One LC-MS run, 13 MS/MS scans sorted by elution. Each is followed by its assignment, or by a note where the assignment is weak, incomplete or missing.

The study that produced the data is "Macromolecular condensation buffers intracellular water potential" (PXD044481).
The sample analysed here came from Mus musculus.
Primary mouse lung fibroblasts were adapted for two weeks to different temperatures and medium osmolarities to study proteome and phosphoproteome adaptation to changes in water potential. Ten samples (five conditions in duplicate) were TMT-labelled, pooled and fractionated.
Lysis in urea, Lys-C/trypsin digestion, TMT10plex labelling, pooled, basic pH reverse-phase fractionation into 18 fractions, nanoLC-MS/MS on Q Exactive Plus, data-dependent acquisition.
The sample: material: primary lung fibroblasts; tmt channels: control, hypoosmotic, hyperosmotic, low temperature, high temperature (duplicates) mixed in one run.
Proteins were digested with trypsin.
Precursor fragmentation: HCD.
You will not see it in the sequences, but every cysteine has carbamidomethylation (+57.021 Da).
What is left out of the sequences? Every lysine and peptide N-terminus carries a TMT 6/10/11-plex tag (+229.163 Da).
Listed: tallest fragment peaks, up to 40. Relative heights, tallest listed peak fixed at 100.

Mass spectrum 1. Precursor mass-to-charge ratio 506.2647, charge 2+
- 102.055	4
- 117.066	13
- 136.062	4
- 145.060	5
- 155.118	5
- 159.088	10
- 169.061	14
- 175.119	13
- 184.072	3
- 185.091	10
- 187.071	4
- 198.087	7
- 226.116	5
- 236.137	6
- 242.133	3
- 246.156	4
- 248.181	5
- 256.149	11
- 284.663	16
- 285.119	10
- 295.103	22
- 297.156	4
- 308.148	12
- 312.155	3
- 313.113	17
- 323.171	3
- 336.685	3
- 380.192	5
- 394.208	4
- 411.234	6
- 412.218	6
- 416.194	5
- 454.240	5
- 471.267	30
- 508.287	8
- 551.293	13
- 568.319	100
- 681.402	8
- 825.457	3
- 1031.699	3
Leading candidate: no confident match

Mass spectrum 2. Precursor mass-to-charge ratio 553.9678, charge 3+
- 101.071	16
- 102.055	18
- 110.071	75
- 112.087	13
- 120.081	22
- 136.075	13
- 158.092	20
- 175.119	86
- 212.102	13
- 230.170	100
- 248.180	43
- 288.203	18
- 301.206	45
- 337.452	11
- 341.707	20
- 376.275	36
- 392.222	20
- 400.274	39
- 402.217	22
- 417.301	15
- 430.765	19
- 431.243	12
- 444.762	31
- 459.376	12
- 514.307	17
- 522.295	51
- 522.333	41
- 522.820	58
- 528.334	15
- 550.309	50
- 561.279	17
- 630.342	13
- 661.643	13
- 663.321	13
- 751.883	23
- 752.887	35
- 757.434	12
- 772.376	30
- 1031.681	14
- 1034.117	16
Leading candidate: GDKEPNPASMR
Estimated confidence: 0.70
Runners-up: n/a
Annotation:
* 102.055 = Imm-E
* 112.087 = Imm-R-NH3
* 158.092 = y1-NH3
* 175.119 = y1
* 230.170 = intact tag
* 402.217 = b2
* 444.762 = b4++
* 550.309 = b6++
* 561.279 = y5
* 772.376 = y7

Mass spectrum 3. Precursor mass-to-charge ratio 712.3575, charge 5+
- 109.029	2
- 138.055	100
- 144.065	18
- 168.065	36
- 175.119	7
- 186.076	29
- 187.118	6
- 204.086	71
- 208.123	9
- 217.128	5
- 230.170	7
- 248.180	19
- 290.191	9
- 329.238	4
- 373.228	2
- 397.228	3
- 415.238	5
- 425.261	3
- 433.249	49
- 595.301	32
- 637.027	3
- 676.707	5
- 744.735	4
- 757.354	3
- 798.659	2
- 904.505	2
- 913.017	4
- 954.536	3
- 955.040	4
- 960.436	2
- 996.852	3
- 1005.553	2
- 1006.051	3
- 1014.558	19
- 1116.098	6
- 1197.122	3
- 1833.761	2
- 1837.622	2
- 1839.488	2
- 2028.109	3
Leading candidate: no confident match

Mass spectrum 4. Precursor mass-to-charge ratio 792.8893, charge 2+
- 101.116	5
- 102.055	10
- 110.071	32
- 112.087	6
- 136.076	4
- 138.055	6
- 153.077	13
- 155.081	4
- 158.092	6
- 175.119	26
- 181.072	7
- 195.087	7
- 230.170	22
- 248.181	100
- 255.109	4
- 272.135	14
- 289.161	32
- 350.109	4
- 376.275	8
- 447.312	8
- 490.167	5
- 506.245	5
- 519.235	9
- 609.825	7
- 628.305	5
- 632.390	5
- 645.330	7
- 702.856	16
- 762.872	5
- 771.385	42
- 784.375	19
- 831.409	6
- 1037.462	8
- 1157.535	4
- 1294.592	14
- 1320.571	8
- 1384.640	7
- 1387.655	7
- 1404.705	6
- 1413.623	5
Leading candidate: no reliable match

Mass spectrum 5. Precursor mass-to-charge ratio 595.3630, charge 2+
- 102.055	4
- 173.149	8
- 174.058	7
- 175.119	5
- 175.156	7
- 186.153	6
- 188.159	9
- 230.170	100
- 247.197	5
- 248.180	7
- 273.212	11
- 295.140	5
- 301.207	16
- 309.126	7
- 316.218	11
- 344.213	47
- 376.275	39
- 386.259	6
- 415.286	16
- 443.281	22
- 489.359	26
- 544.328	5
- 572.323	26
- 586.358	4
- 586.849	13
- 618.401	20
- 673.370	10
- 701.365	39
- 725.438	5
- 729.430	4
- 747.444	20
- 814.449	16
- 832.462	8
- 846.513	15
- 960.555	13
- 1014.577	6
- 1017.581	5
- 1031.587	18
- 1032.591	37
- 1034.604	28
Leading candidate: unidentified

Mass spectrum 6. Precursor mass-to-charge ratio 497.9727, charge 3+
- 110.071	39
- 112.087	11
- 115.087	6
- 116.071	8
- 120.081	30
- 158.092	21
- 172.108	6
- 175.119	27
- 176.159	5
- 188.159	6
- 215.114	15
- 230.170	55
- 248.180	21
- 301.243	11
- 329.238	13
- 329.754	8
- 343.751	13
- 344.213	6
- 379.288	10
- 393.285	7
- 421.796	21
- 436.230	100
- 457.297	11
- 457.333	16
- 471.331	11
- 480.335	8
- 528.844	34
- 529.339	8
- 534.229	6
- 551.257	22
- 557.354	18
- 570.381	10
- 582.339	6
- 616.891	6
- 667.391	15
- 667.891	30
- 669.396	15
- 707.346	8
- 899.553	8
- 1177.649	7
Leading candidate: unknown

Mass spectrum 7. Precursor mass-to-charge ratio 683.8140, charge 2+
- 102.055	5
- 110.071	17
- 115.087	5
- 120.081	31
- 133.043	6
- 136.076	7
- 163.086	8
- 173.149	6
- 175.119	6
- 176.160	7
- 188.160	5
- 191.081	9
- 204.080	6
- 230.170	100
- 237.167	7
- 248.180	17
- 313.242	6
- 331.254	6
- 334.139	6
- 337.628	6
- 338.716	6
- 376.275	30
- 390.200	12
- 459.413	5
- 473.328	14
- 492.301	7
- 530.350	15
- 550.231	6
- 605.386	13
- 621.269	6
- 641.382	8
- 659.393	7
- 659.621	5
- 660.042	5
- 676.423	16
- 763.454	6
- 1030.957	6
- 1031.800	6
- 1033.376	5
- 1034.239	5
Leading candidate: no peptide assigned

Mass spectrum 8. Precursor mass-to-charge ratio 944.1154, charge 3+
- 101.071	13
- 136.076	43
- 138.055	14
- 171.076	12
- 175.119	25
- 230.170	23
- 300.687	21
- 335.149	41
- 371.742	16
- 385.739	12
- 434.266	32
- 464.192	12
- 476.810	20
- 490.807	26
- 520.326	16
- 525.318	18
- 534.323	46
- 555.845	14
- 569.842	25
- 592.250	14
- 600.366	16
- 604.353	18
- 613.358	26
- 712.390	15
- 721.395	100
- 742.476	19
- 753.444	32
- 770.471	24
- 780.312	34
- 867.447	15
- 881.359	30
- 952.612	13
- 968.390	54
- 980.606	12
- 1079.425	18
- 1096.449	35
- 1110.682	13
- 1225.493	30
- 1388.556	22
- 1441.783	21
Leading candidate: no reliable match

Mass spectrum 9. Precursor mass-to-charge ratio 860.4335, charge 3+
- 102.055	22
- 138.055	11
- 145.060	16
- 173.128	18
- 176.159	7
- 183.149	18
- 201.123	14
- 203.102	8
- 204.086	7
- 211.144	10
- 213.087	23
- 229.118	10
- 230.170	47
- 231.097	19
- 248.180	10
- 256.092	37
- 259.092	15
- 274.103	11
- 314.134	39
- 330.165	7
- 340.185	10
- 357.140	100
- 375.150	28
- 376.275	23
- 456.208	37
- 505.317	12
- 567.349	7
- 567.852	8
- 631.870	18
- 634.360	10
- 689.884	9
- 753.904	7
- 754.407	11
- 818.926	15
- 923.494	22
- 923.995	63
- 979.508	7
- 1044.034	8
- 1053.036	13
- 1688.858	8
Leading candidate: none found

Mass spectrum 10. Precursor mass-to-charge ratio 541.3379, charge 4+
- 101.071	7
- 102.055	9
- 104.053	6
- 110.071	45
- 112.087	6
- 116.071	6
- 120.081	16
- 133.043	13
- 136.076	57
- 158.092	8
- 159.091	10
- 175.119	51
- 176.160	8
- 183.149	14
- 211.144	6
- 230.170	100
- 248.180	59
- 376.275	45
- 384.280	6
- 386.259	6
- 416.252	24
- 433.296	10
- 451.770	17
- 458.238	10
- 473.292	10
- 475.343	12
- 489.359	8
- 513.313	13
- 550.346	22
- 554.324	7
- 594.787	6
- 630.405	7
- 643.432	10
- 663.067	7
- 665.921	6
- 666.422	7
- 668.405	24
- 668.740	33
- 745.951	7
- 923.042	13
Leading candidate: no confident match

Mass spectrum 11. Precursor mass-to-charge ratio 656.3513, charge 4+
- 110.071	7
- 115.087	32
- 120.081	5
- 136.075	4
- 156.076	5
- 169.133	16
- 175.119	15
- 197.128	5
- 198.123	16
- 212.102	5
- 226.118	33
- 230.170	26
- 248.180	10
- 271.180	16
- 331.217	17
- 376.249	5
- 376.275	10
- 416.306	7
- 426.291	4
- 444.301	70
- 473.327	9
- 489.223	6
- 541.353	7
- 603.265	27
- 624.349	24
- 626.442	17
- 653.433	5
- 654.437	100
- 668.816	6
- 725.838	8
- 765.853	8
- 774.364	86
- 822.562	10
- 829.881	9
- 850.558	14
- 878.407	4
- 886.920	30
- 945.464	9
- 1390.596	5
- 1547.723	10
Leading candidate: no peptide assigned

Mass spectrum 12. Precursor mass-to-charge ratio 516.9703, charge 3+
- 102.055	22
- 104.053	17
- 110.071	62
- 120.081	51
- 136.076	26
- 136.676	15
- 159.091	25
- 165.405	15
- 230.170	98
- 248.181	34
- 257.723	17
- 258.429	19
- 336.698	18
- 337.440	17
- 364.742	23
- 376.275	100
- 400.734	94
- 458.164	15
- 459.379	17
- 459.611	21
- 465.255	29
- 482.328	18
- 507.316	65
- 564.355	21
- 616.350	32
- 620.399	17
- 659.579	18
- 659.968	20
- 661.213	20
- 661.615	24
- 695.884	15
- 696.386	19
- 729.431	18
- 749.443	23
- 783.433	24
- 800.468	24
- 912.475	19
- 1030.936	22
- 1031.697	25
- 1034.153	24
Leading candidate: RLWDELMK
Estimated confidence: 0.85
Runners-up: n/a
Error: -0.6 ppm | Matched intensity: 49% | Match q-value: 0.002 | Taxon: Mus musculus | Stretches of unproven order: R1-D4
Annotation:
* 102.055 = Imm-E
* 104.053 = Imm-M
* 159.091 = Imm-W
* 230.170 = intact tag
* 376.275 = y1
* 400.734 = b4++
* 465.255 = b5++
* 482.328 = b2-NH3
* 507.316 = y2
* 620.399 = y3
* 749.443 = y4
* 783.433 = b4-NH3
* 800.468 = b4
* 912.475 = b5-NH3

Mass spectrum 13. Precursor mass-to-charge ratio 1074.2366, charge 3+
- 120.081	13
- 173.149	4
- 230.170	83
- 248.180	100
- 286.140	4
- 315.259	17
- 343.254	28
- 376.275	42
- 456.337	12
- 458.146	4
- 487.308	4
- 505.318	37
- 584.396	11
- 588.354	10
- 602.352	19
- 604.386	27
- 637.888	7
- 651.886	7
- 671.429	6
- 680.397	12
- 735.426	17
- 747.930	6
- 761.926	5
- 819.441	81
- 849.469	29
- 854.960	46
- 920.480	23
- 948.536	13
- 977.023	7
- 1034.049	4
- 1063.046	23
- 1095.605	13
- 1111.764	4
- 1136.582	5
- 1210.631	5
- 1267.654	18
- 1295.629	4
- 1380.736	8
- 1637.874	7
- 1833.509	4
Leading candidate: none found